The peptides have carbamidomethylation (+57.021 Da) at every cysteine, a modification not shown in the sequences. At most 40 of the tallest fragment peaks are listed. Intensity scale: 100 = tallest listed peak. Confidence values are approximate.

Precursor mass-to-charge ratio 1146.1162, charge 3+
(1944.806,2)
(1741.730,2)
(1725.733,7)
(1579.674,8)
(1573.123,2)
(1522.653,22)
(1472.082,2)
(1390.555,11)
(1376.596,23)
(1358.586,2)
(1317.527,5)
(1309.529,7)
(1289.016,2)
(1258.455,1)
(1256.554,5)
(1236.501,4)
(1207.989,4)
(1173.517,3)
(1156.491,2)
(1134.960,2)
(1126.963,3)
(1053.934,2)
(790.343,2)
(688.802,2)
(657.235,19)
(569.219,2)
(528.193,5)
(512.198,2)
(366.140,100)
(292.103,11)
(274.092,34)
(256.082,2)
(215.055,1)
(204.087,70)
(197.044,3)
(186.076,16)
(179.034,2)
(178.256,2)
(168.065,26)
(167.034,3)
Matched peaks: no assignments
Match: unassigned
Observed mass: 3435.327 Da

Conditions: Taxon: Homo sapiens. Enzyme used for proteolysis: trypsin. Spectra were acquired by HCD fragmentation; the instrument was Orbitrap Fusion Lumos.